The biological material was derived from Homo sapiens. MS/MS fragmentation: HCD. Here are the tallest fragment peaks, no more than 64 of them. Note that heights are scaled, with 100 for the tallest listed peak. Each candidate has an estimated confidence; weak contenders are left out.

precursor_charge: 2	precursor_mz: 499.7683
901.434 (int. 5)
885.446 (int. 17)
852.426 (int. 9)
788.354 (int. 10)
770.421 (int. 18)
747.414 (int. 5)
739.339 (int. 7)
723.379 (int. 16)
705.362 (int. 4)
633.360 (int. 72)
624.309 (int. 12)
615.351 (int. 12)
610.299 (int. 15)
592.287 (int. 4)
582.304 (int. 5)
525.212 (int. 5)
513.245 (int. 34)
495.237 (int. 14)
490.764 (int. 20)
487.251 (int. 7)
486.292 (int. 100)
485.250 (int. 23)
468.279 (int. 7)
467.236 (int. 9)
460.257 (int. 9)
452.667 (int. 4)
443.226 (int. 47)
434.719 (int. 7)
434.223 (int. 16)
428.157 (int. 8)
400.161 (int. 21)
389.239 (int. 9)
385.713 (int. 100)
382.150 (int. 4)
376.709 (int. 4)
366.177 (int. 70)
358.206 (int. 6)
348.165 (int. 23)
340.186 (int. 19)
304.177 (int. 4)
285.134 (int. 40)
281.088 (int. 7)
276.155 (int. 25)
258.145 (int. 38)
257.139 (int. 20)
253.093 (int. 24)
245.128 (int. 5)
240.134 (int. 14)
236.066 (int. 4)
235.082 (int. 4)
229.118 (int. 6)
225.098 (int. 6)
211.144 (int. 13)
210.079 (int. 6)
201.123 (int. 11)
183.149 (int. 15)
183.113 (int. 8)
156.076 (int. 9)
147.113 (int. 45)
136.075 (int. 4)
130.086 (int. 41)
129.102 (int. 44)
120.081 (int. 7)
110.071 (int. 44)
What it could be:
  LDHFPLEK: very high
Modifications: none | Calculated monoisotopic mass: 997.5233 Da | Explained intensity: 87% | Backbone bonds with an ion: 7 of 7 | Protein: Ferrochelatase, mitochondrial (FECH, P22830) | Order taken from the database: none
What each peak is:
y1 +K: 147.11
y2 +E: 276.16
y3 +L: 389.24
y4 +P: 486.29
y5 +F: 633.36
y6 +H: 770.42
y6^2: 385.71
y7 +D: 885.45
y7^2: 443.23
b2 +LD: 229.12
b3 +H: 366.18
b4 +F: 513.25
b5 +P: 610.30
b6 +L: 723.38
b7 +E: 852.43
y1-H2O: 129.10
y1-NH3: 130.09
y2-H2O: 258.15
y4-H2O: 468.28
y5-H2O: 615.35
y6-H2O^2: 376.71
y7-H2O^2: 434.22
b3-H2O: 348.17
b4-H2O: 495.24
b5-H2O: 592.29
a2: 201.12
a4: 485.25
a5: 582.30
precursor-H2O^2: 490.76
internal PL-CO: 183.15
internal PL: 211.14
internal DH-CO: 225.10
internal FP: 245.13
internal DH: 253.09
internal HF-CO: 257.14
internal HF: 285.13
internal PLE: 340.19
internal DHF: 400.16
internal FPLE: 487.25
imm(H): 110.07
imm(F): 120.08